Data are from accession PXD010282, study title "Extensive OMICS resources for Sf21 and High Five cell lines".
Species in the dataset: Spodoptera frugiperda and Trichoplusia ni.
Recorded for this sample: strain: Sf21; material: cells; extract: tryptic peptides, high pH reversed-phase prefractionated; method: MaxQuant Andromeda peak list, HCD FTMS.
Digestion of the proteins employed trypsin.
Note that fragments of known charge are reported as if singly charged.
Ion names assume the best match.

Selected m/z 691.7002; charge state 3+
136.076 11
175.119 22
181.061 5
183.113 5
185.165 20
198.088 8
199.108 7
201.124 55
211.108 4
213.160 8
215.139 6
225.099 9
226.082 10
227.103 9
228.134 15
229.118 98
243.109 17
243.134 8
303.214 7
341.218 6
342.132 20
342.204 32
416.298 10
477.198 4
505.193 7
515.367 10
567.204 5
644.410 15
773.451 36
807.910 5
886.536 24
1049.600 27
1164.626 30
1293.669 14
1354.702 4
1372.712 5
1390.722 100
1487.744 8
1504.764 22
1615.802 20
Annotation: 175.12 = y1, 303.21 = y2, 416.30 = y3, 515.37 = y4, 644.41 = y5, 773.45 = y6, 886.54 = y7, 1049.60 = y8, 1164.63 = y9, 1293.67 = y10, 1390.72 = y11, 1504.76 = y12, 229.12 = b2, 342.20 = b3, 1372.71 = y11-H2O, 1487.74 = y12-NH3, 1615.80 = y13-NH3, 807.91 = y13-H2O²⁺, 211.11 = b2-H2O, 201.12 = a2, 185.17 = int(LV-CO), 199.11 = int(PE-CO), 213.16 = int(LV), 215.14 = int(EL-CO), 227.10 = int(PE), 228.13 = int(VQ), 243.11 = int(QN), 243.13 = int(EL), 341.22 = int(LVQ), 342.13 = int(PED), 505.19 = int(PEDY), 136.08 = imm Y
Putative peptide: VELVQNPEDYIEEVIKR [confident, 99%]
Modified residues: none | Share of listed intensity explained: 93% | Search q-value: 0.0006 | Neutral mass: 2072.079 Da | Residues the ladder does not order: V1-E2, V4-Q5